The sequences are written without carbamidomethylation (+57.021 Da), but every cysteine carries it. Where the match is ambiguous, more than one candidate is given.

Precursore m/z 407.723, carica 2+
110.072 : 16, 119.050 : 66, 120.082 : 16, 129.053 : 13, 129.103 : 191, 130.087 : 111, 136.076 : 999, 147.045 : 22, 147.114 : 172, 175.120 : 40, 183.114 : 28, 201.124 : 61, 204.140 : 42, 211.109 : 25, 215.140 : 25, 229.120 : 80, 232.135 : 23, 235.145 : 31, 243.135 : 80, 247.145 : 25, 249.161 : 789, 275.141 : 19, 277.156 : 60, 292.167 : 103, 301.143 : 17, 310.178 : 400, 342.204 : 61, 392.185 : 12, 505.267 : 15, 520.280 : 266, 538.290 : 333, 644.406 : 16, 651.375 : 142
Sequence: YIEVYK, probability 90%
Modifications: none; Theoretical neutral mass: 813.4273 Da; Matched intensity: 91%; Bond coverage: 4 of 5; Measured neutral mass: 813.431 Da; Residues the ladder does not order: E3-V4
Interpreted peaks:
mz,ion
136.076,immonium Y
249.161,a2
310.178,y2
538.290,y4
520.280,y4-18
129.103,y1-18
147.114,y1
651.375,y5
130.087,y1-17
292.167,y2-18
243.135,int IE
229.120,int EV
201.124,int EV-28
342.204,int IEV
277.156,b2
211.109,int EV-18
215.140,int IE-28
505.267,b4
392.185,int EVY

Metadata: Derived from Homo sapiens. The enzyme used for digestion was trypsin. These are HCD spectra.